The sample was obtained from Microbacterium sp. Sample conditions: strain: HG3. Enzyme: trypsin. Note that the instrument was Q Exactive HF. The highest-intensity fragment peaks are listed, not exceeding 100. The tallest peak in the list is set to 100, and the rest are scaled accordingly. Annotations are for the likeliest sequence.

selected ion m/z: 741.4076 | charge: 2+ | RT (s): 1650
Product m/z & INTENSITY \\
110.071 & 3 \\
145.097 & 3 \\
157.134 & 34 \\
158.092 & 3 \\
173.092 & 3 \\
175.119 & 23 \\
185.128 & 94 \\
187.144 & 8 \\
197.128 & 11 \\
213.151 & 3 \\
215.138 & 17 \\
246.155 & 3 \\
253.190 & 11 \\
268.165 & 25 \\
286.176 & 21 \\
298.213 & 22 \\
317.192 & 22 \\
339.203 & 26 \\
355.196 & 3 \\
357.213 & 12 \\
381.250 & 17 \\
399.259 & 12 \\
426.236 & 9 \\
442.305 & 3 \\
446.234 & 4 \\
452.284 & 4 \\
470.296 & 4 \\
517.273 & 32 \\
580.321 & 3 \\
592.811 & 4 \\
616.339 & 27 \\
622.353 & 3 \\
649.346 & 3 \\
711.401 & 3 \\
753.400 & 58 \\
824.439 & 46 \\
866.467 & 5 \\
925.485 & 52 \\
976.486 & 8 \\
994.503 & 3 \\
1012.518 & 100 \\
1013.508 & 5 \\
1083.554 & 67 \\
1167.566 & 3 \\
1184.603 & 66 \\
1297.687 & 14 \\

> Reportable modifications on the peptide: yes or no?
No, none.

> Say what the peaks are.
y1 +R (175.119) | y2 +A (246.155) | y3 +A (317.192) | y4 +E (446.234) | y5 +A (517.273) | y6 +V (616.339) | y7 +H (753.400) | y8 +A (824.439) | y9 +T (925.485) | y10 +S (1012.518) | y11 +A (1083.554) | y12 +T (1184.603) | y13 +L (1297.687) | y13++ (649.346) | b2 +LA (185.128) | b3 +L (298.213) | b4 +T (399.259) | b5 +A (470.296) | b9 (866.467) | y1-NH3 (158.092) | y10-H2O (994.503) | y12-NH3 (1167.566) | b4-H2O (381.250) | b5-H2O (452.284) | b8-H2O (711.401) | a2 (157.134) | a5 (442.305) | internal-TA-CO (145.097) | internal-TA (173.092) | internal-LT-CO (187.144) | internal-LT-H2O (197.128) | internal-LT (215.138) | internal-ALT-H2O (268.165) | internal-ALT (286.176) | internal-ALTA (357.213) | H immonium (110.071)

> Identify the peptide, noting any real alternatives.
LALTASTAHVAEAAR [high, 99%]

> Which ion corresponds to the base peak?
The peak at m/z 1012.518 belongs to y10, i.e. the last 10 residues (STAHVAEAAR), charge 1+.

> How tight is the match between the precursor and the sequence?
m/z (calc) = 741.4072; error = +0.6 ppm.

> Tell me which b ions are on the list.
b2, b3, b4, b5 and b9.